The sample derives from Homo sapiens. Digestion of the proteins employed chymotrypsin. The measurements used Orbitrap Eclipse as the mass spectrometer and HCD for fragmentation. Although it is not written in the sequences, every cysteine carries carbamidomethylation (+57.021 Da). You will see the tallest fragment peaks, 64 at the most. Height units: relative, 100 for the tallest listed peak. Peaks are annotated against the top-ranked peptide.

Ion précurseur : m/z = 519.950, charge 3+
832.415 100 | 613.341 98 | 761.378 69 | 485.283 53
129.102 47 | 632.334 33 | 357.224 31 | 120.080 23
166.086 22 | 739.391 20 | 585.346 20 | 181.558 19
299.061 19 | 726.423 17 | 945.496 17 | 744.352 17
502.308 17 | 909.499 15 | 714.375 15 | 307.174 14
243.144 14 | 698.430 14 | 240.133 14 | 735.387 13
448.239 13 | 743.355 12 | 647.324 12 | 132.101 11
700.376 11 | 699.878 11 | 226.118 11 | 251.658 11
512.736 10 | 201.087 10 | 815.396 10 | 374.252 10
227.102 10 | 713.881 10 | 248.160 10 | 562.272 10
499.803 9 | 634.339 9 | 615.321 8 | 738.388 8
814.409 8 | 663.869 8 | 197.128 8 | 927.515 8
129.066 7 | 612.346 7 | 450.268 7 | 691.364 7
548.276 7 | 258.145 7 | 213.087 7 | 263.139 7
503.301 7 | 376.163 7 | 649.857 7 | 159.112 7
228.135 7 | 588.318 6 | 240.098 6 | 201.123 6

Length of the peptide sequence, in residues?
A total of 13 residues.

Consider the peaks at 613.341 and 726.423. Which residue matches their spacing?
For a gap of 113.082, the match is leucine or isoleucine (L/I), with residue mass 113.084.

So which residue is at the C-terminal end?
Leucine or isoleucine, written L/I.

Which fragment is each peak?
132.101 y1, 201.087 AE internal, 201.123 SL internal, 243.144 b4^2, 307.174 b5^2, 357.224 b3, 485.283 b4, 503.301 y4, 585.346 a5, 613.341 b5, 632.334 y5, 698.430 a6, 713.881 b12^2, 726.423 b6, 744.352 y6-NH3, 761.378 y6, 814.409 y7-H2O, 815.396 y7-NH3, 832.415 y7, 945.496 y8

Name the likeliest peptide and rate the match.
RSLQQLAEERSQL [99%]

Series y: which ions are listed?
y1, y4, y5, y6, y7 and y8.